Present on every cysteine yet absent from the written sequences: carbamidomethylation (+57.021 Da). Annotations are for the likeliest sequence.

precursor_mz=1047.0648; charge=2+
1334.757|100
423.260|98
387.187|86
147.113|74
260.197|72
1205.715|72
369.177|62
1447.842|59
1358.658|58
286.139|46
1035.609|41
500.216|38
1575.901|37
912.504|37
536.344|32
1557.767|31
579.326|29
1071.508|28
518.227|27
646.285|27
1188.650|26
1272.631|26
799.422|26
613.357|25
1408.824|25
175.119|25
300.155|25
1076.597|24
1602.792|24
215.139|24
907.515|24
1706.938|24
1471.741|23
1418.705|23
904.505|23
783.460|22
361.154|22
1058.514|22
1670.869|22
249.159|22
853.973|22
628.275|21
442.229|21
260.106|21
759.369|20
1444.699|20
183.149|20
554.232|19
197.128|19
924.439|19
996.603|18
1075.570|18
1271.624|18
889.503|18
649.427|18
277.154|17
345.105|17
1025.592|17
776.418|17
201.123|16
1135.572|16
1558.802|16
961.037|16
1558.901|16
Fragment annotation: 147.113 [y1 +K], 260.197 [y2 +L], 423.260 [y3 +Y], 536.344 [y4 +I], 649.427 [y5 +L], 907.515 [y7 +EE], 1035.609 [y8 +K], 1205.715 [y10 +GL], 1334.757 [y11 +E], 1447.842 [y12 +I], 1575.901 [y13 +Q], 1706.938 [y14 +M], 853.973 [y14^2+], 961.037 [y16^2+ +LT], 286.139 [b3 +GDL], 387.187 [b4 +T], 518.227 [b5 +M], 646.285 [b6 +Q], 759.369 [b7 +I], 1058.514 [b10 +EGL], 1444.699 [b13 +KEE], 1670.869 [b15 +LI], 889.503 [y7-18], 369.177 [b4-18], 500.216 [b5-18], 628.275 [b6-18], 197.128 [internal LT-18], 215.139 [internal LT], 249.159 [internal IY-28], 260.106 [internal MQ], 277.154 [internal IY], 300.155 [internal IEG], 361.154 [internal TMQ]
Peptide candidates:
* GDLTMQIEGLKEELIYLK (prob. 0.99)
Modifications: none; Formula: C94H157N21O30S; Theoretical neutral mass: 2092.1126 Da; Cleavages seen: 14 of 17; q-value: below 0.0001; Protein: Keratin, type I cytoskeletal 13-like (LOC115575999, A0A671WD09); Location: 204-221; Protein's organism: Sparus aurata; Neutral mass: 2092.115 Da; Order not shown by the fragments: G1-D2, G9-L10

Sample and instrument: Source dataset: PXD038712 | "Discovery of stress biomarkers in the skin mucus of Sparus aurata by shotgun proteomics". The sample was sourced from Sparus aurata. Experimental condition: material: skin mucus; treatment: hypoxia. Enzyme used for proteolysis: trypsin. Tandem mass spectra were obtained on Q Exactive.